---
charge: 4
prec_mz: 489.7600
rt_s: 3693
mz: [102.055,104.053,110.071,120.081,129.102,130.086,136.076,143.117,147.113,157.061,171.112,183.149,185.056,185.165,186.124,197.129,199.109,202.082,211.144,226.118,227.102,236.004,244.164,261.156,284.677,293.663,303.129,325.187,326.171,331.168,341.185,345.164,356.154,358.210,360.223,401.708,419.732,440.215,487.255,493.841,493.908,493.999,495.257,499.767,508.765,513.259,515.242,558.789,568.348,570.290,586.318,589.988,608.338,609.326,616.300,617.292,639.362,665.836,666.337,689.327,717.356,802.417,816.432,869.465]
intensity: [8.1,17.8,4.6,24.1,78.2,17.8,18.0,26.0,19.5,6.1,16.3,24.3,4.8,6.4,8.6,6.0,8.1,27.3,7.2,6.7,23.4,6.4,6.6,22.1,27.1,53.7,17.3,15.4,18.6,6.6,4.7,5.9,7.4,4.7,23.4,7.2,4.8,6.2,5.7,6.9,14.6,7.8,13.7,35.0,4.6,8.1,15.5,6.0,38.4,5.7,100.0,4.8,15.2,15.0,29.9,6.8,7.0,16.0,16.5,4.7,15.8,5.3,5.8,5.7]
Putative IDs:
1) SNTPILVDGKDVMPEVNK: very high
Precursor error: +3.8 ppm; Neutral mass: 1955.011 Da
Peak assignments: 586.318 y5; 129.102 y1-H2O; 293.663 y5++; 616.300 y11++; 202.082 b2; 183.149 int PI-CO; 360.223 y3; 227.102 int PE; 261.156 y2; 147.113 y1; 326.171 int PEV; 104.053 Imm-M; 130.086 y1-NH3; 303.129 b3; 666.337 y12++ iso1; 171.112 int TP-CO; 665.836 y12++; 717.356 y6; 608.338 b6-H2O; 609.326 b6-NH3; 495.257 b5-H2O; 186.124 int GK; 102.055 Imm-E; 199.109 int TP; 211.144 int PI; 440.215 int PEVN; 558.789 y10++; 816.432 y7; 185.056 b2-NH3

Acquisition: The sample was prepared from Homo sapiens. Secretome and extracellular vesicle proteins from AML blast cultures were analysed by LC-MS/MS on a Q Exactive. Protease used: trypsin. Frag. method: HCD.